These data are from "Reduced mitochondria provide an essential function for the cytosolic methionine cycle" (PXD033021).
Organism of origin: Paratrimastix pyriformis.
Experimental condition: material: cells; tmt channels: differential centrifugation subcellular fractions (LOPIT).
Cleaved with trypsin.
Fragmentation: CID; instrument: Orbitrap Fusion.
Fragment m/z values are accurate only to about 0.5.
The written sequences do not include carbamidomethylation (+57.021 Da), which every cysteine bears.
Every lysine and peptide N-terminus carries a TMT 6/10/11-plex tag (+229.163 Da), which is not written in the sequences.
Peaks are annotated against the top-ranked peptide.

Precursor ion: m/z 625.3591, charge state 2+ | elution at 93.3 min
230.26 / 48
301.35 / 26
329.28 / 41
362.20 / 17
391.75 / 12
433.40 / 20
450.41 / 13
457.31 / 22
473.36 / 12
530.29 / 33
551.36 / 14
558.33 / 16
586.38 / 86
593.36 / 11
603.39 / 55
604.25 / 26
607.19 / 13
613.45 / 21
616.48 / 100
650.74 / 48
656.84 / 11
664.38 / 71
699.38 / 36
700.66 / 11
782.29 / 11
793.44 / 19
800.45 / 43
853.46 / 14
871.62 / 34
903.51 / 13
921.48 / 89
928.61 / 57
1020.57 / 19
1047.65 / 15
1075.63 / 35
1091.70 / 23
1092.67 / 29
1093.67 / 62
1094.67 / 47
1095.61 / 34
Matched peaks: a1 at 301.35, b1 at 329.28, y3-NH3 at 362.20, y4 at 450.41, b2 at 457.31, y5 at 551.36, a3 at 558.33, b3 at 586.38, precursor-H2O^2 at 616.48, y6 at 664.38, b4 at 699.38, y7 at 793.44, b5 at 800.45, b6-H2O at 853.46, b6 at 871.62, y8-H2O at 903.51, y8 at 921.48, b7 at 928.61, a8 at 1047.65, b8 at 1075.63
Call: VQELTAGFR (99%)
Modified residues: only the fixed ones
Bonds covered: 8 of 8